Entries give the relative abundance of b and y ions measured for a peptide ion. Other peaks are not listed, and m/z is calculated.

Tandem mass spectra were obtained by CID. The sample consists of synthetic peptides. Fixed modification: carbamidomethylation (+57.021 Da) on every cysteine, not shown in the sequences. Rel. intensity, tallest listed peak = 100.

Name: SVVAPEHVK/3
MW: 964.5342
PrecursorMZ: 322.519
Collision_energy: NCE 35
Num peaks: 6
187.1077 18 b2
286.1761 1 b3
305.1714 15 y5++
340.6899 8 y6++
390.2242 100 y7++
609.3355 8 y5

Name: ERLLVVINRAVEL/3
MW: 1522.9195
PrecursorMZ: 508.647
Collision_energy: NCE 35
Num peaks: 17
261.1445 8 y2
355.7316 3 b6++
360.2129 4 y3
407.7427 4 y7++
412.2737 5 b7++
431.2500 5 y4
457.2769 2 y8++
469.2951 2 b8++
547.3456 4 b9++
582.8642 9 b10++
611.3875 2 b5
632.3984 63 b11++
696.9197 100 b12++
697.9457 20 y12++
701.3940 4 y6
710.4559 2 b6
814.4781 2 y7

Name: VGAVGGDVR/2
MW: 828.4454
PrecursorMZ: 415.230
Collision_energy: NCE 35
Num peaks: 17
157.0972 10 b2
175.1190 1 y1
228.1343 30 b3
274.1874 25 y2
301.6665 3 y6++
327.2027 36 b4
337.1850 9 y7++
365.6957 2 y8++
384.2242 9 b5
389.2143 1 y3
446.2358 17 y4
503.2572 100 y5
556.2725 16 b7
602.3256 26 y6
655.3409 1 b8
673.3628 12 y7
730.3842 11 y8

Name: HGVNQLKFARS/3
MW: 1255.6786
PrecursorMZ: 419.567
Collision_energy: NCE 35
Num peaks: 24
167.0977 2 y3++
195.0876 6 b2
204.6031 1 b4++
262.1510 2 y2
268.6324 10 b5++
294.1561 8 b3
304.6794 11 y5++
325.1745 2 b6++
333.1881 11 y3
361.2214 4 y6++
389.2219 3 b7++
408.1990 13 b4
425.2507 9 y7++
462.7561 6 b8++
480.2565 72 y4
482.2722 11 y8++
498.2747 3 b9++
531.8063 17 y9++
536.2576 35 b5
560.3171 100 y10++
576.3253 11 b10++
608.3515 36 y5
649.3416 23 b6
721.4355 3 y6

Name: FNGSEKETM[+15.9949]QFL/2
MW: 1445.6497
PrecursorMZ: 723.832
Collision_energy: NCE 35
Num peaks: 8
279.1703 13 y2
407.2289 2 y3
520.7213 11 b9++
521.2497 6 y8++
584.7506 100 b10++
1040.4353 11 b9
1041.4921 3 y8
1168.4939 23 b10

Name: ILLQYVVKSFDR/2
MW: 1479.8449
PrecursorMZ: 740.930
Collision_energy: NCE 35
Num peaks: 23
227.1754 8 b2
290.1459 2 y2
340.2595 5 b3
376.2085 3 y6++
437.2143 7 y3
468.3181 5 b4
507.2744 7 y8++
524.2463 56 y4
571.3036 15 y9++
627.8457 100 y10++
631.3813 9 b5
652.3413 39 y5
684.3877 31 y11++
730.4498 8 b6
751.4097 45 y6
829.5182 8 b7
850.4781 50 y7
957.6132 2 b8
1013.5414 61 y8
1044.6451 4 b9
1141.6000 25 y9
1254.6841 16 y10
1306.7406 15 b11

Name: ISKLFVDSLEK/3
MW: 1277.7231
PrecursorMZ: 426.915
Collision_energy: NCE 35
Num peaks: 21
147.1128 1 y1
201.1234 4 b2
276.1554 1 y2
295.1891 2 b5++
296.1529 3 y5++
329.2183 1 b3
344.7232 8 b6++
345.6871 5 y6++
389.2395 5 y3
402.2367 8 b7++
445.7527 1 b8++
476.2715 13 y4
539.8108 18 y9++
566.8160 1 b10++
583.3268 100 y10++
589.3708 6 b5
591.2985 30 y5
688.4392 3 b6
690.3668 8 y6
837.4352 3 y7
950.5193 4 y8

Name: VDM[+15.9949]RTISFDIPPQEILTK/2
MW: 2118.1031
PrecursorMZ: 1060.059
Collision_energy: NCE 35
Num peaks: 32
361.2445 1 y3
474.3286 3 y4
518.2391 2 b4
597.7948 1 b10++
603.3712 2 y5
650.8610 2 y11++
731.4298 2 y6
732.3709 3 b6
801.4429 2 y14++
823.3981 5 b14++
828.4825 6 y7
879.9402 4 b15++
925.5353 72 y8
936.4822 7 b16++
953.0112 100 y16++
966.4713 3 b8
987.0060 4 b17++
1010.5246 3 y17++
1038.6194 45 y9
1081.4983 34 b9
1153.6464 4 y10
1194.5823 53 b10
1291.6351 2 b11
1300.7147 3 y11
1387.7467 4 y12
1388.6879 3 b12
1500.8308 1 y13
1516.7465 2 b13
1601.8785 1 y14
1645.7891 3 b14
1758.8730 4 b15
1871.9572 2 b16

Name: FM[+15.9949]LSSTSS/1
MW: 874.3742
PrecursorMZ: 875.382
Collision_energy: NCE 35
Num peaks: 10
295.1111 7 b2
381.1616 1 y4
408.1952 11 b3
468.1936 2 y5
495.2272 30 b4
581.2777 26 y6
582.2592 14 b5
683.3069 64 b6
728.3131 8 y7
770.3389 100 b7